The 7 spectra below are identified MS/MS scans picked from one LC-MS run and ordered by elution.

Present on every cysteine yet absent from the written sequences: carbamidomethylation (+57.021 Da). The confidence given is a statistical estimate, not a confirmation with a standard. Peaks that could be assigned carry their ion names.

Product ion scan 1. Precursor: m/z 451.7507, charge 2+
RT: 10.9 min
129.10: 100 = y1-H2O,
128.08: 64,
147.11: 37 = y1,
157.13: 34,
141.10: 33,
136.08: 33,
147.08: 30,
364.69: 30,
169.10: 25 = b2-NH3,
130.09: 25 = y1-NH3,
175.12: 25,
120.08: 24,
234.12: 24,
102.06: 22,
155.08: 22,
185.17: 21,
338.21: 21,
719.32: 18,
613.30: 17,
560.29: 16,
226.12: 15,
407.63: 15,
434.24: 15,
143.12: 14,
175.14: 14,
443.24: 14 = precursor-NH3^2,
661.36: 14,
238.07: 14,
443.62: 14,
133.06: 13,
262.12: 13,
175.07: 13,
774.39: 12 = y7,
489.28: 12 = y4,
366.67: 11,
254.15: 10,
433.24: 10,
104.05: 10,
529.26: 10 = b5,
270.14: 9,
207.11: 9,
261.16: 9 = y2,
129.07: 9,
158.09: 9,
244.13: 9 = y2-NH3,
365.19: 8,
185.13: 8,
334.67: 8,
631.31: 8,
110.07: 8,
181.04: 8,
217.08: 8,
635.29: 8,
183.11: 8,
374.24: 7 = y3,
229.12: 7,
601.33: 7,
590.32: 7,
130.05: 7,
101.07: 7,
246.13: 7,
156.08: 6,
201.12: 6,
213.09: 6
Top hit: KGDIDLNK, 0.99
Mass error: -0.1 ppm | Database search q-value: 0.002 | Observed mass: 901.487 Da

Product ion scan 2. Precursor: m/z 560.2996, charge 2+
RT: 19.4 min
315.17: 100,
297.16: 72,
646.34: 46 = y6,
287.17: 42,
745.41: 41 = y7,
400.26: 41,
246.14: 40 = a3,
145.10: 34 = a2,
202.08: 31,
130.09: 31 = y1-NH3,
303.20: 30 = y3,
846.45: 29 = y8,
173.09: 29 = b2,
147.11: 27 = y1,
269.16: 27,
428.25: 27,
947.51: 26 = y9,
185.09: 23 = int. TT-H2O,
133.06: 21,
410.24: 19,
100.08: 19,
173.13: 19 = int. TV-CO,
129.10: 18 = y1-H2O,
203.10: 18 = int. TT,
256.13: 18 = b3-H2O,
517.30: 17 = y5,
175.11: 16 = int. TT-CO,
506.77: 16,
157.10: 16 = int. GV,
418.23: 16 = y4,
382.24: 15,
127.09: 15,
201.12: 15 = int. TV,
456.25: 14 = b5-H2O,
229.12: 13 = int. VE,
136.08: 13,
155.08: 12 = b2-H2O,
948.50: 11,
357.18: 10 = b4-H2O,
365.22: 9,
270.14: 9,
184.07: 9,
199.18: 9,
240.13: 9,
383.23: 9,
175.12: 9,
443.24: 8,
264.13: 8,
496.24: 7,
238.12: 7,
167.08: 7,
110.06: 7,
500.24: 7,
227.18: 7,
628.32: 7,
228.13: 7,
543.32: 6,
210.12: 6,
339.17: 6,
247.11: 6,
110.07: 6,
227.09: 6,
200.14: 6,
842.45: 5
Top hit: ATTTVEVDGVK, 0.99
Mass error: +2.4 ppm | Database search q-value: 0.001 | Observed mass: 1118.585 Da

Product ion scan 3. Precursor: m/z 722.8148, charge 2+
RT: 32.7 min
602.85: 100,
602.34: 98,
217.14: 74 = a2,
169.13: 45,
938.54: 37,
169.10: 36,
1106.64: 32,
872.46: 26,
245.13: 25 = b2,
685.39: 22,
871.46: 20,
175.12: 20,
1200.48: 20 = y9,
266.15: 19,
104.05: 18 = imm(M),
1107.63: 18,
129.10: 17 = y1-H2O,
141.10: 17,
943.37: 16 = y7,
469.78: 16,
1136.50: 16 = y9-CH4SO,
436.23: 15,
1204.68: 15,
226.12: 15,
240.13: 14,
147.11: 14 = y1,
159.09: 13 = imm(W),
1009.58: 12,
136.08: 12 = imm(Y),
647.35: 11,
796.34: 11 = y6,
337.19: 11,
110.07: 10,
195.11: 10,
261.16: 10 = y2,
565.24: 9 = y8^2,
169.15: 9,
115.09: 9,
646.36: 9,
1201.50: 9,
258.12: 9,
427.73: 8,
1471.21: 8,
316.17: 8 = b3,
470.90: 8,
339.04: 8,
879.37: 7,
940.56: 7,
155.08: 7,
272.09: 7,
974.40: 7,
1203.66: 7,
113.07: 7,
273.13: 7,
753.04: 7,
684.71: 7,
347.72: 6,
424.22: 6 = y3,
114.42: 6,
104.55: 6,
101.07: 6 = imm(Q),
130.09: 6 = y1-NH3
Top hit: IMAWM(+15.99)QDEYNK, 0.95
Mass error: -0.8 ppm | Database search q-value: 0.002 | Observed mass: 1443.615 Da

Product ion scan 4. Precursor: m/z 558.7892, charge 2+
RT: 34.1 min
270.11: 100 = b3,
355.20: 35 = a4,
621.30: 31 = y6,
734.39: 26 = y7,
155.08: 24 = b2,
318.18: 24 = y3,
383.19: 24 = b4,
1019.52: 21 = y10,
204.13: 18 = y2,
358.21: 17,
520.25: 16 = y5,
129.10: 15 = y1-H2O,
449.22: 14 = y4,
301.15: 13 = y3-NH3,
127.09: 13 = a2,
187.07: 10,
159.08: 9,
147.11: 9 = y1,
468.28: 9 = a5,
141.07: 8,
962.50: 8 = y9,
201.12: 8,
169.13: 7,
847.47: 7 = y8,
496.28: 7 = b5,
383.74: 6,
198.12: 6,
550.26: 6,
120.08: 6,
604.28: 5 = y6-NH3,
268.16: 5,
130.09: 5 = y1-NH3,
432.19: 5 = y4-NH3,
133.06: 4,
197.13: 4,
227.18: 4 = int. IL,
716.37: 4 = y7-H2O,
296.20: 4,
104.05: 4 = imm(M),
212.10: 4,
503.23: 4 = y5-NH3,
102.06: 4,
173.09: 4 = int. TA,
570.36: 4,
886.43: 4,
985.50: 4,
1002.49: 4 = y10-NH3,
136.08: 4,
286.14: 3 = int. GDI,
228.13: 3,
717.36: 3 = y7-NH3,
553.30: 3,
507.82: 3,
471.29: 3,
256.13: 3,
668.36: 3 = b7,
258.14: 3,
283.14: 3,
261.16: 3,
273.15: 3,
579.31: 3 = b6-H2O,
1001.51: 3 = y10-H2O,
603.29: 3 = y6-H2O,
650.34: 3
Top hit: PGDILTAMNGK, 0.99
Mass error: -0.6 ppm | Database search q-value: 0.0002 | Observed mass: 1115.564 Da

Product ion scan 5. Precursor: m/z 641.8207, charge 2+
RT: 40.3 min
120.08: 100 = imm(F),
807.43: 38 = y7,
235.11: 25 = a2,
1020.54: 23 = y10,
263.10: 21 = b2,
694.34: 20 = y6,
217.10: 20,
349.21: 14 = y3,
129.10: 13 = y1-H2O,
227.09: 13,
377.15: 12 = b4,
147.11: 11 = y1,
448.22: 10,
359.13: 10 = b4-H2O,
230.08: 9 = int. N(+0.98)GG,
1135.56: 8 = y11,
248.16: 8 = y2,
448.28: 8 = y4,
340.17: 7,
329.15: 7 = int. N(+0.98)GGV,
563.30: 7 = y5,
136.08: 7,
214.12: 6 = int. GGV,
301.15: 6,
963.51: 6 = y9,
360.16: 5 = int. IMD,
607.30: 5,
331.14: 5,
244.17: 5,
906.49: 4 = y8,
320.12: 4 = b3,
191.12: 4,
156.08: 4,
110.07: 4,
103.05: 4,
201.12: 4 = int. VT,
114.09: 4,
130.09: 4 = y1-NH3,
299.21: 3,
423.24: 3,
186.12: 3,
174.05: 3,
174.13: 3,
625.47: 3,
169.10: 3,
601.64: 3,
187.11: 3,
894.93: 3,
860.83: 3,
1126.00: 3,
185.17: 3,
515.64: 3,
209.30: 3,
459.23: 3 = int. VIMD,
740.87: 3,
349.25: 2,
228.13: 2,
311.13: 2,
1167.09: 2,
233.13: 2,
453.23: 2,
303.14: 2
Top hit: FN(+0.98)GGVIMDVTTK, 0.99
Mass error: -0.5 ppm | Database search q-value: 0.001 | Observed mass: 1281.627 Da

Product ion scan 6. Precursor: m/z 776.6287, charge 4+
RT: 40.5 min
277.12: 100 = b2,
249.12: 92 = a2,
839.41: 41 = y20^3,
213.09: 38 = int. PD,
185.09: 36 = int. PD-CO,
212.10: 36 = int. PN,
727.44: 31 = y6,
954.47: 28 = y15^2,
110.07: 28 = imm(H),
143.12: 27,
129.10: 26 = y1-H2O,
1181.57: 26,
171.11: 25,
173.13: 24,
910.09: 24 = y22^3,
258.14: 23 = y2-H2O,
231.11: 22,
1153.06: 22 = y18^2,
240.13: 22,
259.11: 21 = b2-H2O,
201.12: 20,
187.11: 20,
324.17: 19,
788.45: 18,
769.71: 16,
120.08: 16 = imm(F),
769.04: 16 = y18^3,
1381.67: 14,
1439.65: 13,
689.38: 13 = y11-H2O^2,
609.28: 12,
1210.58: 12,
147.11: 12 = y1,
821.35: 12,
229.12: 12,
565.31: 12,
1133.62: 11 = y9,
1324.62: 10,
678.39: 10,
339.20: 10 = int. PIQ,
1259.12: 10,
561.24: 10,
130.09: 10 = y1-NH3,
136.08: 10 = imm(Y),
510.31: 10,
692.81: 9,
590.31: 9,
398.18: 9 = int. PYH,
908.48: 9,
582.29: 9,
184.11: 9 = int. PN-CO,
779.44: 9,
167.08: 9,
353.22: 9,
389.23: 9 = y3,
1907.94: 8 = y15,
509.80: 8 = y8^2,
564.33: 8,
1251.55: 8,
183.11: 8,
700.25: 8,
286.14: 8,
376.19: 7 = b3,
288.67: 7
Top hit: EFVPDPNPYHPYDHYVDYKPIQIEK, 0.90
Mass error: +3.0 ppm | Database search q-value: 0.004 | Observed mass: 3102.486 Da

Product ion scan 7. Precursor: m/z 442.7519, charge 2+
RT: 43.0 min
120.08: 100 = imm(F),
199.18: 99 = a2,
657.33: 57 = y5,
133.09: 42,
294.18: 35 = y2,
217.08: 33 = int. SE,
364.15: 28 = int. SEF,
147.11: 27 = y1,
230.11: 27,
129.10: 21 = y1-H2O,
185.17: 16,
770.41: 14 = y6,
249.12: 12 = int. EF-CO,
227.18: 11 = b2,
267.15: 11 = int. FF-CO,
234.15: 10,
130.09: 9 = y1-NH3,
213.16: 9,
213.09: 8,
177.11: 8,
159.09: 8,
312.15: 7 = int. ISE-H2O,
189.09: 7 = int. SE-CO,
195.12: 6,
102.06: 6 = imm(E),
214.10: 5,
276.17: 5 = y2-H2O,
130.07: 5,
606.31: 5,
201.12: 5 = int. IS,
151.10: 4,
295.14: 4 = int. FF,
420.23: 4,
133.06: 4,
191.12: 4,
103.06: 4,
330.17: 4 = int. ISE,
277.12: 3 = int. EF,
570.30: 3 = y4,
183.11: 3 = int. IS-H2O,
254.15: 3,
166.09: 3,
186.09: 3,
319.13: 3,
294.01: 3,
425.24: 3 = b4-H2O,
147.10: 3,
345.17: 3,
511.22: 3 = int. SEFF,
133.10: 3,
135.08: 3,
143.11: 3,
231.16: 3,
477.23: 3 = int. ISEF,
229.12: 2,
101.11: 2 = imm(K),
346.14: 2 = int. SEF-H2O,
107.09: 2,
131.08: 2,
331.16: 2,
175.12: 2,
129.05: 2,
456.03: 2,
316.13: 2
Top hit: LISEFFK isolated at M+1, 0.98
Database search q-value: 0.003 | Observed mass: 883.489 Da (M+1 peak)

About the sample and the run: Digestion was done with trypsin. Fragmentation was carried out by HCD, with Q Exactive HF as the instrument.